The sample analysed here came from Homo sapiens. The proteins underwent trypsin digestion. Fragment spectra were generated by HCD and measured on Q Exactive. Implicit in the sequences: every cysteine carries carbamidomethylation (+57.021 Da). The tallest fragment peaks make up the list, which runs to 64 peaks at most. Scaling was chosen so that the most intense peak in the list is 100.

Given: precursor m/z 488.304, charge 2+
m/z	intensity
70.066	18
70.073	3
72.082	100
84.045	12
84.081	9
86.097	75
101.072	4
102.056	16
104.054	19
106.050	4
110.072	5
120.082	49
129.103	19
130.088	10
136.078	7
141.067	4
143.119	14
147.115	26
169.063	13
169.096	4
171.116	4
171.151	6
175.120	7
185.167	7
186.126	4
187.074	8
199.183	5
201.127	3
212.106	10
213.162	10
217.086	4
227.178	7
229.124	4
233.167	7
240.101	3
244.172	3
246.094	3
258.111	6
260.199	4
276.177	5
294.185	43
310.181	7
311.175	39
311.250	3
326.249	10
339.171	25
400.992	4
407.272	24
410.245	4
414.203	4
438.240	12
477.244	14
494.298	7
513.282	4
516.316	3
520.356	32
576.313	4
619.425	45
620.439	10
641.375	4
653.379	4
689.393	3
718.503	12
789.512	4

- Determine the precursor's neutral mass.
  Result 974.593 Da; calc: (m/z − 1.00728) × 2.

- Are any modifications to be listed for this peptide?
  No reportable modification.

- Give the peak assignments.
  y1 +K	147.115
y2 +F	294.185
y3 +I	407.272
y4 +I	520.356
y5 +V	619.425
b2 +EG	187.074
b3 +A	258.111
y1-H2O	129.103
y1-NH3	130.088
b2-H2O	169.063
b3-H2O	240.101
b4-H2O	339.171
b5-H2O	438.240
a1	102.056
int AV-CO	143.119
int AV	171.116
int VI-CO	185.167
int II-CO	199.183
int VI	213.162
int II	227.178
int VII	326.249
Imm-V	72.082
Imm-E-H2O	84.045
Imm-K-NH3	84.081
Imm-L/I	86.097
Imm-F	120.082

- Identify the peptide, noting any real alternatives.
  EGAVVIIFK
Confidence: 0.99

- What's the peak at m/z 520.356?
  m/z 520.356 is identified as y4, representing the last 4 residues (IIFK), charge 1+.